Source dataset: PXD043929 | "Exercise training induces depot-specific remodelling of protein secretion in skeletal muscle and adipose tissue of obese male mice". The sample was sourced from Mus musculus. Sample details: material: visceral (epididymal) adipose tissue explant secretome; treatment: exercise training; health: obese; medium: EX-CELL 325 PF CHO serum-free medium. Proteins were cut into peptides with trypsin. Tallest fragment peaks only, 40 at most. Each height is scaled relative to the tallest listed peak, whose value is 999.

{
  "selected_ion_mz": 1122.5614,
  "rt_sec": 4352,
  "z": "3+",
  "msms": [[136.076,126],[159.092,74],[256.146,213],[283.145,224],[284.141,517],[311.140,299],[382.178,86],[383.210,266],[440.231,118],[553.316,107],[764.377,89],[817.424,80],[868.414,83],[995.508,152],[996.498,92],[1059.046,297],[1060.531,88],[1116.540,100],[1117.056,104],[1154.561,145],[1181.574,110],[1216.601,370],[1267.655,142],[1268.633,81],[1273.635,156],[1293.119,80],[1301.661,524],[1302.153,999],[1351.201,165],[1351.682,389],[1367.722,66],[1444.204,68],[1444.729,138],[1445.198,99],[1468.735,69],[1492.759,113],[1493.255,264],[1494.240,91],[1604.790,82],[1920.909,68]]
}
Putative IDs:
1. YFAPWVGIAEDPVTGSAHTVLSSYWSQQLR [fairly confident]
Mods: none
Chemical formula: C156H225N39O45
Matched intensity: 78%
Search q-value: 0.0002
Source protein: Phenazine biosynthesis-like domain-containing protein 1 (Pbld1, Q9DCG6)
Residues: 217-246
Species: Mus musculus
Neutral mass: 3364.662 Da
Order taken from the database: Y1-F2, G7-I8, A9-E10, P12-A17, H18-V20, S22-Y24, W25-R30
Fragment matches: {"imm Y": 136.076, "imm W": 159.092, "PW-28 internal": 256.146, "a2": 283.145, "PW internal": 284.141, "b2": 311.140, "b3": 382.178, "PWV internal": 383.210, "PWVG internal": 440.231, "PWVGI internal": 553.316, "b6": 764.377, "y6": 817.424, "y27(3+)": 995.508, "y19(2+)": 1059.046, "y20(2+)": 1116.540, "y9": 1154.561, "y22(2+)": 1216.601, "y10": 1267.655, "y24-17(2+)": 1293.119, "y24(2+)": 1301.661, "y24(2+) M+1": 1302.153, "y25(2+)": 1351.201, "y26(2+)": 1444.204, "y27(2+)": 1492.759, "y27(2+) M+1": 1493.255, "y13": 1604.790}